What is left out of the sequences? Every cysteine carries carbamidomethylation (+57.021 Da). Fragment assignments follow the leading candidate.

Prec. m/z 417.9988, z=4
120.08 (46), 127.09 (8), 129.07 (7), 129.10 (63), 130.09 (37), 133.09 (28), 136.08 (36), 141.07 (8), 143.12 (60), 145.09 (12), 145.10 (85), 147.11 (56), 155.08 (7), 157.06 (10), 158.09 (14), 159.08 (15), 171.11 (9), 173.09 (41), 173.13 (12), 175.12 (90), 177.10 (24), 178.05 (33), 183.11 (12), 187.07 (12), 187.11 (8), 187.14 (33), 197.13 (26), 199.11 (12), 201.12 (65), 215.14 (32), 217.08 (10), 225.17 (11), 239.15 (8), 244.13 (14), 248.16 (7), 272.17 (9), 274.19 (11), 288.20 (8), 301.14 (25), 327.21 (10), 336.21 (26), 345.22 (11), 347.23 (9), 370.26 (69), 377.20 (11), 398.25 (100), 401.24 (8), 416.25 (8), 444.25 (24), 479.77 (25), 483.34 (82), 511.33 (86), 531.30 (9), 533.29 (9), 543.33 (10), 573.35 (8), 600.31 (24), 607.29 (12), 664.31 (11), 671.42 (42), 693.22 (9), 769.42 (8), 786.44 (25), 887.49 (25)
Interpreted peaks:
ion	m/z
b4	398.25
b5	511.33
a5	483.34
a4	370.26
y1-H2O	129.10
y1	147.11
y6	671.42
y1-NH3	130.09
y6++	336.21
y9++	479.77
y8	887.49
y7	786.44
y8++	444.25
b3	327.21
b7-H2O++	347.23
y4	416.25
y7-NH3	769.42
b2-NH3++	127.09
y2	248.16
Best candidate: RLGAIVTATDVRPATK
P(correct): 99%
Lower-ranked matches: none
Mods: none | Calculated mass: 1667.9683 Da | Intensity explained: 43% | Bond coverage: 10 of 15 | Observed mass: 1667.966 Da

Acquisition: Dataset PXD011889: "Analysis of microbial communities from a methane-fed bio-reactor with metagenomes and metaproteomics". The sample: organism: bioreactor microbial community (Methylocystis, Pseudoxanthomonas, Meiothermus); treatment: methane with selenate as electron acceptor. The digestion used trypsin. The fragmentation method was HCD, and the measurements were made on Q Exactive Plus.